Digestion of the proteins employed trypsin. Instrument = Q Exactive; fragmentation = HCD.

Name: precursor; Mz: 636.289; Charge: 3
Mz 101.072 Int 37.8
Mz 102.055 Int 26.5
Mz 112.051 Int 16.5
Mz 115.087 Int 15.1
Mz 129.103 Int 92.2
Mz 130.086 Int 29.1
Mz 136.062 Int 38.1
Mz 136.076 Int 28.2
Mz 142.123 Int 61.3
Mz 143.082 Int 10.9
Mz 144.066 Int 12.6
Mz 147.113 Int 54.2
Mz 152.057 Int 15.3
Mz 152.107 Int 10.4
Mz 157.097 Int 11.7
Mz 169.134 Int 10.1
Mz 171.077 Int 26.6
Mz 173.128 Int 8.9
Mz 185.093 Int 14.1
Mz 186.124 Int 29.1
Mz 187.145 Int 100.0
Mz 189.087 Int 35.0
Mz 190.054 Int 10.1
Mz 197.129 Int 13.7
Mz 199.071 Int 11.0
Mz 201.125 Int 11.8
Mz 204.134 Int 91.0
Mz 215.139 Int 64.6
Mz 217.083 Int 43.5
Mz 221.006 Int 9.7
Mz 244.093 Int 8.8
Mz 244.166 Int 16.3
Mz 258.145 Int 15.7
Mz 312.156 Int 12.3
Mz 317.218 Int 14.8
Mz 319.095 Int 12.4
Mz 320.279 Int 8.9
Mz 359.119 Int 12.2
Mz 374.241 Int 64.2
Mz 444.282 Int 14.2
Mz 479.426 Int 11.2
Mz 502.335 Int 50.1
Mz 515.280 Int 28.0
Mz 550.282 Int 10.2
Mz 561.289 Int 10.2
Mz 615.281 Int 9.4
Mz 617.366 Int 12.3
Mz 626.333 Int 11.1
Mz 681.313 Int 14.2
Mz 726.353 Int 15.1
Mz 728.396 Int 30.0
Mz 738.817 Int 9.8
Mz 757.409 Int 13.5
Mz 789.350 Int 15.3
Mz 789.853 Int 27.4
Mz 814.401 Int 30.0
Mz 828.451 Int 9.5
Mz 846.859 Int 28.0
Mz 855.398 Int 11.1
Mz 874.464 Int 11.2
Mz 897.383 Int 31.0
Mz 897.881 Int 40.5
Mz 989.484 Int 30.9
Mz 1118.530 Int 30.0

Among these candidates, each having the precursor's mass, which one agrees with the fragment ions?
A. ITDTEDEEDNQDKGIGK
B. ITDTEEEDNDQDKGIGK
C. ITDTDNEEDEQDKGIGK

C. Matches (b and y ions) = 11 for A, 11 for B and 15 for C.

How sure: confident
Fragment annotation: 101.072 imm. Q | 102.055 imm. E | 129.103 y1-18 | 130.086 y1-17 | 147.113 y1 | 186.124 y2-18 | 187.145 a2 | 189.087 int TD-28 | 197.129 b2-18 | 199.071 int TD-18 | 204.134 y2 | 215.139 b2 | 217.083 int TD | 244.093 int NE | 312.156 b3-18 | 317.218 y3 | 359.119 int DNE | 374.241 y4 | 502.335 y5 | 615.281 y11-18(2+) | 617.366 y6 | 681.313 y12(2+) | 728.396 y7-17 | 738.817 y13(2+) | 789.350 y14(2+) | 789.853 y14(2+) isotope | 846.859 y15(2+) | 874.464 y8 | 897.383 y16(2+) | 897.881 y16(2+) isotope | 989.484 y9 | 1118.530 y10